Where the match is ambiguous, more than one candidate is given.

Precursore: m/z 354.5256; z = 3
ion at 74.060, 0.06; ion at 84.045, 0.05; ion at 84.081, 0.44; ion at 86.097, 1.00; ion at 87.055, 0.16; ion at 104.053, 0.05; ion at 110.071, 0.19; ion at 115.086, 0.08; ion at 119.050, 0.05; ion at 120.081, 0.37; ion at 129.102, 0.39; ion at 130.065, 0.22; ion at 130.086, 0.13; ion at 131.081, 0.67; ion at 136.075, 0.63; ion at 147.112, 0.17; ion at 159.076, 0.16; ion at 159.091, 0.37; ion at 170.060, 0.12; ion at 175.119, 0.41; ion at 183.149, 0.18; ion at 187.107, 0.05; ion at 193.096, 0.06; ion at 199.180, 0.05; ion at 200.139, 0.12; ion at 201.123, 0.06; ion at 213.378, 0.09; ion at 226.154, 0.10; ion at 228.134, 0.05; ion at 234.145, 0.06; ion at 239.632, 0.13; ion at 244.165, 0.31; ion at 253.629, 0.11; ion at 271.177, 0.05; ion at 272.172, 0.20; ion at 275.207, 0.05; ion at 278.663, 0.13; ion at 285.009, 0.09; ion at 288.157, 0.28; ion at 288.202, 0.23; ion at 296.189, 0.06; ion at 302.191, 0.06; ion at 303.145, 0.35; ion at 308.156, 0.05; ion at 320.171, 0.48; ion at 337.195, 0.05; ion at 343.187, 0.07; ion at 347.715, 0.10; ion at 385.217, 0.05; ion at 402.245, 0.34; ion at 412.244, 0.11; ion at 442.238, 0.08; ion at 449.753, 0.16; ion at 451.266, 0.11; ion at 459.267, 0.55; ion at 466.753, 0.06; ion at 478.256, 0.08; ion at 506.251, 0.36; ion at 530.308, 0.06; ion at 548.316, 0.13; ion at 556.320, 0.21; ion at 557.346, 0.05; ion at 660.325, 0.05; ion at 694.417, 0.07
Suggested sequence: YRWPGNIR (confidence 99%)
Mods: none | Measured neutral mass: 1060.555 Da
Ion assignments:
- immonium L/I, 86.097
- immonium Y, 136.075
- y4, 459.267
- b2, 320.171
- y1, 175.119
- immonium W, 159.091
- b3, 506.251
- b2-NH3, 303.145
- y3, 402.245
- y2, 288.202
- y5, 556.320
- immonium N, 87.055
- y7²⁺, 449.753
- y5²⁺, 278.663
- internal-NI-CO, 200.139
- b3²⁺, 253.629
- a3, 478.256
- y4-NH3, 442.238
- internal-RW, 343.187
- y2-NH3, 271.177
- internal-NI, 228.134
- b5, 660.325
- y3-NH3, 385.217

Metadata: Sample source (organism): Maribacter sp. MAR_2009_72. Experimental condition: strain: MAR_2009_72 (DSM 29384); material: cells; medium: HaHa_100V with 0.3 g/L casamino acids; treatment: galactose; dose: 2 g/L; time: harvest at OD600 0.25. Cleaved with trypsin. Instrument = Q Exactive HF; fragmentation = HCD.